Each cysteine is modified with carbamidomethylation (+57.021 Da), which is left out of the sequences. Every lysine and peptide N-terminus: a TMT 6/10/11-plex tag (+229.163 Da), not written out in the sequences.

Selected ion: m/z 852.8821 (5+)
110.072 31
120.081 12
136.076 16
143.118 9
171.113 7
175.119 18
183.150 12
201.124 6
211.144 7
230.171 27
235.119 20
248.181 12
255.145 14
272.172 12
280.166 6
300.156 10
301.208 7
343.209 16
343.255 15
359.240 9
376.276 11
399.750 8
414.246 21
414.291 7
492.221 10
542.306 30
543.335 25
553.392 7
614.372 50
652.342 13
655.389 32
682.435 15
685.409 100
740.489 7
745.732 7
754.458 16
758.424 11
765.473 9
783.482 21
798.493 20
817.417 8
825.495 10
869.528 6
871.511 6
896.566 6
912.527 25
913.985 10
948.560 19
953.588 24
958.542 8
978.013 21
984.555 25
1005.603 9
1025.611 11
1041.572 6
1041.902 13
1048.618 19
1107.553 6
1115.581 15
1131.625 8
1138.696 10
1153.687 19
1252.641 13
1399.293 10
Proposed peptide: ALEAAIADLTQHPHEQPLSLGIKDDILSAVIQAAPR 0.99
Elemental formula: C184[13C]8H317N49[15N]2O57; Calculated monoisotopic mass: 4259.3684 Da; Explained intensity: 73%; Observed mass: 4259.374 Da
Peak labels:
110.072 31 immonium H
120.081 12 none
136.076 16 none
143.118 9 int(LG-CO)
171.113 7 int(LG)
175.119 18 y1
183.150 12 int(PL-CO)
201.124 6 int(LS)
211.144 7 int(PL)
230.171 27 whole tag
235.119 20 int(HP)
248.181 12 none
255.145 14 y2-NH3
272.172 12 y2
280.166 6 none
300.156 10 int(IAD)
301.208 7 b1
343.209 16 y3
343.255 15 none
359.240 9 none
376.276 11 none
399.750 8 none
414.246 21 y4
414.291 7 b2
492.221 10 int(PHEQ)
542.306 30 y5
543.335 25 b3
553.392 7 none
614.372 50 b4
652.342 13 b16³⁺
655.389 32 y6
682.435 15 none
685.409 100 b5
740.489 7 none
745.732 7 none
754.458 16 y7
758.424 11 none
765.473 9 none
783.482 21 none
798.493 20 b6
817.417 8 none
825.495 10 y8
869.528 6 b7
871.511 6 none
896.566 6 none
912.527 25 y9
913.985 10 b15²⁺
948.560 19 y16²⁺
953.588 24 none
958.542 8 none
978.013 21 b16²⁺
984.555 25 b8
1005.603 9 none
1025.611 11 y10
1041.572 6 b25³⁺
1041.902 13 b25³⁺ iso1
1048.618 19 y18²⁺
1107.553 6 none
1115.581 15 none
1131.625 8 none
1138.696 10 y11
1153.687 19 y20²⁺
1252.641 13 none
1399.293 10 y24²⁺

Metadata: The specimen is from Synechococcus elongatus PCC 7942 = FACHB-805. Sample details: strain: PCC 7942; method: TMT labelling, nanoLC-MS/MS Q Exactive HF-X, HCD DDA; mixed conditions: uninduced, 2 h induced, 4 h induced degron system (3 replicates each). Protease: trypsin.